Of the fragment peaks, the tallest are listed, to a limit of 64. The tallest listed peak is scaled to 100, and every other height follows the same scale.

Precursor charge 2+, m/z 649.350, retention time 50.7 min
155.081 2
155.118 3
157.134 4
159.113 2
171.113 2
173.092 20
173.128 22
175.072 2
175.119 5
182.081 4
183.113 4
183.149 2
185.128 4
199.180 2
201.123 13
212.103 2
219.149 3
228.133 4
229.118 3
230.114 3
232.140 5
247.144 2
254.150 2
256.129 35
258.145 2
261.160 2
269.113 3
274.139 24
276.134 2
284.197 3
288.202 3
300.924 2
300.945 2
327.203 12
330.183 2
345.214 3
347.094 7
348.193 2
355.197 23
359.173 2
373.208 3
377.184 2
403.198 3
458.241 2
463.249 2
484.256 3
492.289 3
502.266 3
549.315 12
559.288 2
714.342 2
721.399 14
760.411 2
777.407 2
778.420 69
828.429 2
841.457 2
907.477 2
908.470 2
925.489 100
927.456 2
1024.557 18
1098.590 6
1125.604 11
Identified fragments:
- 175.12: y1
- 232.14: y2
- 492.29: y4
- 549.32: y5
- 721.40: y7
- 778.42: y8
- 925.49: y9
- 463.25: y9^2+
- 1024.56: y10
- 1125.60: y11
- 173.09: b2
- 274.14: b3
- 373.21: b4
- 760.41: y8-18
- 907.48: y9-18
- 908.47: y9-17
- 155.08: b2-18
- 256.13: b3-18
- 355.20: b4-18
- 502.27: b5-18
- 559.29: b6-18
- 345.21: a4
- 171.11: int. LG
- 173.13: int. TV-28
- 183.11: int. TV-18
- 201.12: int. TV
- 212.10: int. GAT-18
- 219.15: int. VF-28
- 230.11: int. GAT
- 247.14: int. VF
- 261.16: int. FL
- 276.13: int. FGA
- 330.18: int. TVF-18
- 348.19: int. TVF
- 377.18: int. FGAT
Peptide call: TATVFGATGFLGR
Match probability: 99%
Elemental formula: C59H92N16O17
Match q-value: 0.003
Observed mass: 1296.685 Da
Peptide ends: one end was not made by the enzyme

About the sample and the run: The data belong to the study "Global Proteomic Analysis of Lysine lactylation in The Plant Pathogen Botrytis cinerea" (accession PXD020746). Digestion protease: trypsin. Recorded with HCD fragmentation (instrument: Q Exactive HF).